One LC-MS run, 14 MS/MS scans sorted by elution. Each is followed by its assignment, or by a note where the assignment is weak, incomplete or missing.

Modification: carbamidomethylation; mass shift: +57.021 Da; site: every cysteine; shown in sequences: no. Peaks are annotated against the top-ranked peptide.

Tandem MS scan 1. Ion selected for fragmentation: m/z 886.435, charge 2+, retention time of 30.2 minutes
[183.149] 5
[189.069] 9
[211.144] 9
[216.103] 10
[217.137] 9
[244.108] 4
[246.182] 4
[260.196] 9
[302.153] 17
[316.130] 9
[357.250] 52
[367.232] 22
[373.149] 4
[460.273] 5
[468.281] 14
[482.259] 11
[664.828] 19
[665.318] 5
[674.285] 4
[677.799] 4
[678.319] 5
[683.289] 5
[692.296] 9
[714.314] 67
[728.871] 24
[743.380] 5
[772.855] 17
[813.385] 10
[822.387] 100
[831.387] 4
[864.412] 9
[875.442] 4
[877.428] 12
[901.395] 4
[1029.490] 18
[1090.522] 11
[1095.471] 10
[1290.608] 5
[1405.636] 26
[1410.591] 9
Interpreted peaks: 246.182 y2 +VK; 482.259 y4 +D(na)V; 1029.490 y9; 728.871 y13 2+; 316.130 b2 +WE; 373.149 b3 +G; 743.380 b6 +ITR; 1090.522 b9 +PYS; 1290.608 b11 +AE; 714.314 b12 2+ +D(na); 813.385 b14 2+ +VV; 665.318 y6-NH3; 1410.591 b12-NH3; 877.428 p-H2O 2+
Leading candidate: WEGITRPYSAEDVVK with a sodium ion in place of a proton (+21.982 Da) (unlocalised)
Reliability: 90%

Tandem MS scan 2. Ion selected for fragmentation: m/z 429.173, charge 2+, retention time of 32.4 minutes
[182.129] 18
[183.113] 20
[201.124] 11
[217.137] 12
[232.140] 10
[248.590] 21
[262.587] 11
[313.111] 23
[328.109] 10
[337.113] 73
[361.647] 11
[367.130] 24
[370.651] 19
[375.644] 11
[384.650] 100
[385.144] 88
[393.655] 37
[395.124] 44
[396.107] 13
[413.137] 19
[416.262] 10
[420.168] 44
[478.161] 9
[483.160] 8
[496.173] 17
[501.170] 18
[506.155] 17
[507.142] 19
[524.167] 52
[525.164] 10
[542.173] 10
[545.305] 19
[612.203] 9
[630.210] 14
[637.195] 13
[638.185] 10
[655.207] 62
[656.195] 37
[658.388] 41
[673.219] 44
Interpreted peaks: 630.210 y5; 395.124 b3 +QVE(ca); 524.167 b4 +E; 655.207 b5 +M; 612.203 y5-H2O; 506.155 b4-H2O; 507.142 b4-NH3; 637.195 b5-H2O; 638.185 b5-NH3; 367.130 a3; 496.173 a4; 420.168 p-H2O 2+; 396.107 internal-VE(ca)E
Leading candidate: QVEEMLA, carrying a calcium ion in place of two protons (+37.947 Da) at an undetermined site
Reliability: 90%

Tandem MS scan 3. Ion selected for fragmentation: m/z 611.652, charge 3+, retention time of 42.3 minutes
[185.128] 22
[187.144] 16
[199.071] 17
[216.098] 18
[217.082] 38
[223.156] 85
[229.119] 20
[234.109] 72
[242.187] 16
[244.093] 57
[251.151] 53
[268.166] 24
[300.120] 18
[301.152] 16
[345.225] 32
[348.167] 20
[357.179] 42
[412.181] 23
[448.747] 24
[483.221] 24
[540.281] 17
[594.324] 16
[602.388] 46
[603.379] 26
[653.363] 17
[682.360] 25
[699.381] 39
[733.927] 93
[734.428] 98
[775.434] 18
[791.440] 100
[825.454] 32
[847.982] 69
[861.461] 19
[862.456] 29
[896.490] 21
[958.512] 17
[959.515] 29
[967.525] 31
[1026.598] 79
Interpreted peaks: 234.109 y2 +SQ; 825.454 b8; 896.490 b9 +A; 448.747 b9 2+; 967.525 b10 +A; 216.098 y2-H2O; 217.082 y2-NH3; 268.166 b3-H2O
Leading candidate: ATLKPEGQAALDQLYSQ
Reliability: 85%
Theoretical neutral mass: 1831.9316 Da
Intensity explained: 18%
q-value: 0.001

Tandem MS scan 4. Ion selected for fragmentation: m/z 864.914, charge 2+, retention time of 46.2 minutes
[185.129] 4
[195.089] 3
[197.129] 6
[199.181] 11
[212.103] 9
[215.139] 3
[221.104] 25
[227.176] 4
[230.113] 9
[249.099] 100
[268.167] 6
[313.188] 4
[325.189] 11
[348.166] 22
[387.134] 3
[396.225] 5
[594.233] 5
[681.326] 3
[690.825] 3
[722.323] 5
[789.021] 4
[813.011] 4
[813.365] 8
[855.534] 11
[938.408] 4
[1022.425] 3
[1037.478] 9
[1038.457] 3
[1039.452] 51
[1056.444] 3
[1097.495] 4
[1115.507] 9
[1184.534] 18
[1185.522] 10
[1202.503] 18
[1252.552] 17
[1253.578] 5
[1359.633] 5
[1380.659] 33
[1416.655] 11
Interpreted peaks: 813.365 y6; 1039.452 y8 +PE; 1202.503 y9 +Y; 1416.655 y11 +TL; 185.129 b2 +AL; 313.188 b3 +Q; 1022.425 y8-NH3; 396.225 b4-H2O; 387.134 internal-PEC
Leading candidate: ALQTLYPECSIYDR
Reliability: 80%

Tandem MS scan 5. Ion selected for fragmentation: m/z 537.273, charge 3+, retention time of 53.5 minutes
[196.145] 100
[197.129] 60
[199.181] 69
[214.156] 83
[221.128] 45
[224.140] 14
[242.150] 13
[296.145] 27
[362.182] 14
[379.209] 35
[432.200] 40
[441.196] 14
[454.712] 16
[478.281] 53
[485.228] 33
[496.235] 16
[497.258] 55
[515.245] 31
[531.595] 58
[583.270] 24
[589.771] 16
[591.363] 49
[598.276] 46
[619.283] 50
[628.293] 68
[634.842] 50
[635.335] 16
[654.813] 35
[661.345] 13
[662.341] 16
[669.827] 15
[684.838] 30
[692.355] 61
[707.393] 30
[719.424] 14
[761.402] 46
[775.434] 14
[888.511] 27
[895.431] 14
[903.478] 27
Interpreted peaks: 379.209 y3 +GFR; 478.281 y4 +V; 591.363 y5 +I; 719.424 y6 +Q; 628.293 y11 2+; 684.838 y12 2+ +L; 242.150 b2 +QI; 619.283 b5 +LPE(ca); 362.182 y3-NH3; 903.478 y8-NH3; 224.140 b2-H2O; 214.156 a2; 531.595 p-NH3 3+
Leading candidate: QILPEANSQIVGFR plus a calcium ion in place of two protons (+37.947 Da), site not determined
Reliability: 90%

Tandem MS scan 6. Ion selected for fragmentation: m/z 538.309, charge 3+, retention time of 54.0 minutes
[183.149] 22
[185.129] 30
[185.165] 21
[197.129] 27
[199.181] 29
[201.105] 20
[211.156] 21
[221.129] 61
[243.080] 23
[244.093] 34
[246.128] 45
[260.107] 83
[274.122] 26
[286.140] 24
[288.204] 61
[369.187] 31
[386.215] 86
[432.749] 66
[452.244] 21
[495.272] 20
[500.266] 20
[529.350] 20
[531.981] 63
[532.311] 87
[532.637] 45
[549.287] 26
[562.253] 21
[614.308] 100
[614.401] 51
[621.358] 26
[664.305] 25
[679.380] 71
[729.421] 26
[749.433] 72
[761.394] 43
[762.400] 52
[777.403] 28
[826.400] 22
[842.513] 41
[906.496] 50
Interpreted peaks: 614.401 y6; 729.421 y7 +D; 842.513 y8 +I; 679.380 y13 2+; 386.215 b7 2+; 500.266 b9 2+ +ID; 532.311 p-H2O 3+; 532.637 p-NH3 3+
Leading candidate: RVPLAPDIDAAIIAR with a sodium ion in place of a proton (+21.982 Da) (unlocalised)
Reliability: 40%

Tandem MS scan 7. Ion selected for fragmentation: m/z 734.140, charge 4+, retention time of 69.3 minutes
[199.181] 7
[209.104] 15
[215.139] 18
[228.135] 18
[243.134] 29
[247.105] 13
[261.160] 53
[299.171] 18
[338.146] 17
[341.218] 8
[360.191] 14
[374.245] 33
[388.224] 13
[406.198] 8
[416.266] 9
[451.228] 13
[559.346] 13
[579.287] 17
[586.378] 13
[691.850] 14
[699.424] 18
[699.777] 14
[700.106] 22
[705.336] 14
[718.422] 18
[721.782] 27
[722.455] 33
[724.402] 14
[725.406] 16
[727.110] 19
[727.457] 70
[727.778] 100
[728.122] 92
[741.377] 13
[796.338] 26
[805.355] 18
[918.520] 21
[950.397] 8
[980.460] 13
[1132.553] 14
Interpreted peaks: 209.104 b2 +AH; 338.146 b3 +E; 451.228 b4 +I; 579.287 b5 +Q; 796.338 b7 +GC; 980.460 b9 +IA
Leading candidate: AHEIQGCIALENSFN(deam)RVGLDHVLLVK
Reliability: 30%
Other candidates: AHEIQGCIALEN(deam)SFNRVGLDHVLLVK 20%; AHEIQGCIALENSFNRVGLDHVLLVK picked at isotope +1 10%
A deamidated peptide is hard to tell from a heavier isotope of the unmodified one.

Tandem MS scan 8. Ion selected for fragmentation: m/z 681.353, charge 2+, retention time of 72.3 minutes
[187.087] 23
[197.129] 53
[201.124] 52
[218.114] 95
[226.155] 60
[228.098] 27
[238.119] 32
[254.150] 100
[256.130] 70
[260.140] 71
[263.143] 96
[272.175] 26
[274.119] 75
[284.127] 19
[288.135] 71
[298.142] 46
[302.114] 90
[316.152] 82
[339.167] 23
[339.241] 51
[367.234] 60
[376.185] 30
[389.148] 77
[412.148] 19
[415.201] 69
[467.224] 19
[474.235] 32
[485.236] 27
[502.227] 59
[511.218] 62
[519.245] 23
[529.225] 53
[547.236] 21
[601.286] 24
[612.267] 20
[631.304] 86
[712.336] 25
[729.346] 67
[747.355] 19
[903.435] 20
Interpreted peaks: 263.143 y2 +LM; 547.236 b6; 747.355 b8 +VT; 903.435 b10 +VG; 256.130 b3-H2O; 529.225 b6-H2O; 729.346 b8-H2O
Leading candidate: VSSSEGVTVGPVLM
Reliability: 90%
Theoretical neutral mass: 1360.6908 Da
Intensity explained: 18%
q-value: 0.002

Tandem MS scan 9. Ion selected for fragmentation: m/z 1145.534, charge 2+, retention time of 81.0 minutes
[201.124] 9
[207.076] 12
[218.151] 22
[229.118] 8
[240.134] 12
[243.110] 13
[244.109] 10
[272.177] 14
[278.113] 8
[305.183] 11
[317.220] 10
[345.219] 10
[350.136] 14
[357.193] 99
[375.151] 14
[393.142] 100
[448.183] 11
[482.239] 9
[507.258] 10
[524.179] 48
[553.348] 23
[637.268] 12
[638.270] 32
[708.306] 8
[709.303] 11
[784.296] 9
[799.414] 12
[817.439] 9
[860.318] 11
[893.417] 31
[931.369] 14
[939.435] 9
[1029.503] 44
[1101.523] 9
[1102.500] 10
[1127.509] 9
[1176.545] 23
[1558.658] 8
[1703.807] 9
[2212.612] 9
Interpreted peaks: 317.220 y3 +AVK; 553.348 y5 +HV; 799.414 y7 +MD; 1176.545 y10 +FDD; 357.193 b3 +IWG; 893.417 y16-NH3 2+; 272.177 a2; 375.151 internal-WGM
Leading candidate: IWGMVGENQVFDDMDHVAVK
Reliability: 80%

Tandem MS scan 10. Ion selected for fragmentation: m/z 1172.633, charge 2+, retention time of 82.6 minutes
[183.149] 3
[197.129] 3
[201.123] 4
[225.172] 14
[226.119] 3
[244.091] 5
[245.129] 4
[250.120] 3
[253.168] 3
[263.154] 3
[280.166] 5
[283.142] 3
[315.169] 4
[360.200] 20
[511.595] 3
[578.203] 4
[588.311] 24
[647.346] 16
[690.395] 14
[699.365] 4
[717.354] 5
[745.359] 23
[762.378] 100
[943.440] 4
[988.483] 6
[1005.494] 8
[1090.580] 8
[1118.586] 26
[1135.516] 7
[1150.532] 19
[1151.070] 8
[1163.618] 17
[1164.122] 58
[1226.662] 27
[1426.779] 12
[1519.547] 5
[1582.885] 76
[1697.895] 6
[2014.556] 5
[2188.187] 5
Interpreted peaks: 360.200 y3 +ANR; 588.311 y5 +VE; 717.354 y6 +E; 1226.662 y11; 1426.779 y13 +SI; 1582.885 y15 +GV; 1697.895 y16 +D; 2188.187 y20; 647.346 b5; 762.378 b6 +D; 1005.494 b9 +GVS; 1118.586 b10 +I; 253.168 b2-NH3; 745.359 b6-NH3; 988.483 b9-NH3; 699.365 b13-H2O 2+; 1163.618 p-H2O 2+; 1164.122 p-NH3 2+; 197.129 internal-PV; 201.123 internal-SI
Leading candidate: RIFTEDGVSIPVTVIEVEANR
Reliability: 90%
Theoretical neutral mass: 2343.2434 Da
Intensity explained: 78%
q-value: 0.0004

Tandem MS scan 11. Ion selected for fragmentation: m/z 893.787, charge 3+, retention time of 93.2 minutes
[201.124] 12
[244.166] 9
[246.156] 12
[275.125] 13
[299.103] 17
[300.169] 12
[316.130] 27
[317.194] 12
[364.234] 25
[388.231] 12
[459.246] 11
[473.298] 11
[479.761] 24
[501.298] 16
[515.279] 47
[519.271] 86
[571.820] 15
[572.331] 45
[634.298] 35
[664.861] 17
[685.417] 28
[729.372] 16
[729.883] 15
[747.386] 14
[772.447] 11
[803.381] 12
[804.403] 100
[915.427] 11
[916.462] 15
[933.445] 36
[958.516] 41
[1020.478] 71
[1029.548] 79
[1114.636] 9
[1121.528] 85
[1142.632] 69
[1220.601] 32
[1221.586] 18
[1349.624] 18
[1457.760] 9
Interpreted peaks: 246.156 y2 +AR; 317.194 y3 +A; 388.231 y4 +A; 519.271 y5 +M; 634.298 y6 +D; 747.386 y7 +L; 804.403 y8 +G; 933.445 y9 +E; 1020.478 y10 +S; 1121.528 y11 +T; 1220.601 y12 +V; 1349.624 y13 +E; 364.234 b3 +LIH; 501.298 b4 +H; 572.331 b5 +A; 685.417 b6 +I; 772.447 b7 +S; 958.516 b9 +GE; 479.761 b9 2+; 1029.548 b10 +A; 515.279 b10 2+; 1142.632 b11 +L; 571.820 b11 2+; 664.861 b12 2+ +W; 1457.760 b13 +E; 300.169 y3-NH3; 915.427 y9-H2O; 473.298 a4; 1114.636 a11; 201.124 internal-IS; 275.125 internal-HH; 316.130 internal-WE; 459.246 internal-IHHA
Leading candidate: LIHHAISGEALWEVTSEGLDMAAAR picked at isotope +2
Reliability: 99%
Theoretical neutral mass: 2676.3330 Da
Intensity explained: 91%
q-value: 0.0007

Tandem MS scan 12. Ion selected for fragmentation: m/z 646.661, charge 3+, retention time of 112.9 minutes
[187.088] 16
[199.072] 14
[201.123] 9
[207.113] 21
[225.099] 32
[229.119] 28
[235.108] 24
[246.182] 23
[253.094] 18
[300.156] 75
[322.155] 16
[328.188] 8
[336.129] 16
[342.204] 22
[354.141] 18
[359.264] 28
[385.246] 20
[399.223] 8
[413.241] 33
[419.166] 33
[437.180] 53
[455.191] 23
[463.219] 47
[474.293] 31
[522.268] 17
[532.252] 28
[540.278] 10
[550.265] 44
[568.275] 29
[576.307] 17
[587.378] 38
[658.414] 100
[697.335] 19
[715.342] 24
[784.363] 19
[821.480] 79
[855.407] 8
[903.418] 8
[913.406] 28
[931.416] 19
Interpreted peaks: 246.182 y2 +VK; 359.264 y3 +L; 474.293 y4 +D; 587.378 y5 +L; 658.414 y6 +A; 821.480 y7 +Y; 253.094 b2 +N(deam)H; 354.141 b3 +T; 455.191 b4 +T; 568.275 b5 +I; 715.342 b6 +F; 931.416 b8 +SE; 336.129 b3-H2O; 437.180 b4-H2O; 550.265 b5-H2O; 697.335 b6-H2O; 784.363 b7-H2O; 913.406 b8-H2O; 225.099 a2; 540.278 a5; 903.418 a8; 201.123 internal-LD-CO; 207.113 internal-FS-CO; 229.119 internal-LD; 235.108 internal-FS; 300.156 internal-ALD; 328.188 internal-DLV; 342.204 internal-LDL; 413.241 internal-ALDL; 463.219 internal-YALD
Leading candidate: N(deam)HTTIFSEWYALDLVK
Reliability: 99%
Theoretical neutral mass: 1936.9571 Da
Intensity explained: 84%
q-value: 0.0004

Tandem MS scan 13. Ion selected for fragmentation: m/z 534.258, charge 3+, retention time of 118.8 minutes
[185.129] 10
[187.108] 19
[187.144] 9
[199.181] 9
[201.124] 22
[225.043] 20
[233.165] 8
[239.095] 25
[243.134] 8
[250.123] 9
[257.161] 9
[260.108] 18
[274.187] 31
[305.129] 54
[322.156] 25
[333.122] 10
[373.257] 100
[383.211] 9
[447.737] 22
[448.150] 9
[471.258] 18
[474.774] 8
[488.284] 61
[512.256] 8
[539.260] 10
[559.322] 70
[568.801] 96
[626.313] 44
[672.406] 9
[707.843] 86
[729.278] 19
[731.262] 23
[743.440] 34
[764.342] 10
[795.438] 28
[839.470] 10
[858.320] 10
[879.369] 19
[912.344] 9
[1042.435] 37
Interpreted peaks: 274.187 y2 +VR; 373.257 y3 +V; 488.284 y4 +D; 559.322 y5 +A; 672.406 y6 +L; 743.440 y7 +A; 447.737 y8 2+ +E(na); 512.256 y9 2+ +E; 568.801 y10 2+ +L; 626.313 y11 2+ +D; 707.843 y12 2+ +Y; 858.320 b6; 1042.435 b8 +AL; 257.161 y2-NH3; 471.258 y4-NH3; 322.156 a2; 185.129 internal-AL; 243.134 internal-LE
Leading candidate: WYDLEEALADVVR and a sodium ion in place of a proton (+21.982 Da), position not fixed by the fragments
Reliability: 90%

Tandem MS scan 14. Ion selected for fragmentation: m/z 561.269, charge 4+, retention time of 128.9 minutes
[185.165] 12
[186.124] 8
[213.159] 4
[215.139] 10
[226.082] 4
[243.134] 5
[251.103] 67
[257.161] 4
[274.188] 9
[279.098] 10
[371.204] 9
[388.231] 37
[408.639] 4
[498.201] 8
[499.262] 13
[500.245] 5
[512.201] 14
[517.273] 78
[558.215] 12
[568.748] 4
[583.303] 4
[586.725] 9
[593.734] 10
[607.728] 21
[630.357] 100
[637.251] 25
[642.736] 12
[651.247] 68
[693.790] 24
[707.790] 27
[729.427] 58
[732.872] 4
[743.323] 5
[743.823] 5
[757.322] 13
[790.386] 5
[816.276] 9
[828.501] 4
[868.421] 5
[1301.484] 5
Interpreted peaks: 274.188 y2 +VR; 388.231 y3 +N; 517.273 y4 +E; 630.357 y5 +L; 729.427 y6 +V; 828.501 y7 +V; 732.872 y13 2+; 790.386 y14 2+ +D; 279.098 b2 +DY; 1301.484 b12; 257.161 y2-NH3; 371.204 y3-NH3; 499.262 y4-H2O; 500.245 y4-NH3; 251.103 a2; 185.165 internal-LV-CO; 213.159 internal-LV; 215.139 internal-EL-CO; 243.134 internal-EL
Leading candidate: DYLDGVDVAEGELVVLENVR + a calcium ion in place of two protons (+37.947 Da) (site open)
Reliability: 90%

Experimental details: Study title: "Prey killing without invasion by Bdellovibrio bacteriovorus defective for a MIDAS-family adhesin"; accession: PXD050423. Recorded for this sample: organism: Escherichia coli prey with Bdellovibrio bacteriovorus predator; strain: B. bacteriovorus HD100 Δbd0875 on E. coli S17-1; material: empty bdelloplasts enriched by Percoll gradient; genotype: predator deletion of bd0875 (MIDAS adhesin). Digestion of the proteins employed trypsin. Spectra were recorded on Q Exactive using HCD fragmentation.